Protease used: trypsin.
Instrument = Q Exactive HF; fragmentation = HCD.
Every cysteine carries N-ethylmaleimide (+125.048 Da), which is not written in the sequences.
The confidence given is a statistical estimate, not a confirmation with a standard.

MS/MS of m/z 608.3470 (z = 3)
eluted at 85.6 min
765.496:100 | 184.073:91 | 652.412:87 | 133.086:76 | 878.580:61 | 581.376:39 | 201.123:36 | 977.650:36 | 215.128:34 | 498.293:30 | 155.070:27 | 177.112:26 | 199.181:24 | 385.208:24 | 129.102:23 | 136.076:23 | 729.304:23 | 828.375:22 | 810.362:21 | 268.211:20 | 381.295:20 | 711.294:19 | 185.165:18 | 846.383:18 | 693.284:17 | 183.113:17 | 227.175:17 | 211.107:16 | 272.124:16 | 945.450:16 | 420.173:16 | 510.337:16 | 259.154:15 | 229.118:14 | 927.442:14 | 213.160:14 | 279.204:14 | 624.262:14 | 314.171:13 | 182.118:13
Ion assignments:
- y2, 268.21
- y3, 381.30
- y4, 510.34
- y5, 581.38
- y6, 652.41
- y7, 765.50
- y8, 878.58
- y9, 977.65
- b2, 229.12
- b9, 846.38
- b10, 945.45
- b2-H2O, 211.11
- b8-H2O, 729.30
- b9-H2O, 828.38
- b10-H2O, 927.44
- a2, 201.12
- VI-CO internal, 185.17
- II-CO internal, 199.18
- VI internal, 213.16
- II internal, 227.18
- VGD internal, 272.12
- AEL internal, 314.17
- IAAE internal, 385.21
Peptide matches:
* EVGDGTTSVVIIAAELLK[Label:13C(6)15N(2)] | secure
Chemical formula: C74[13C]6H139N17[15N]2O28
Error: +0.7 ppm
Intensity explained: 58%
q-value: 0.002
Neutral mass: 1822.019 Da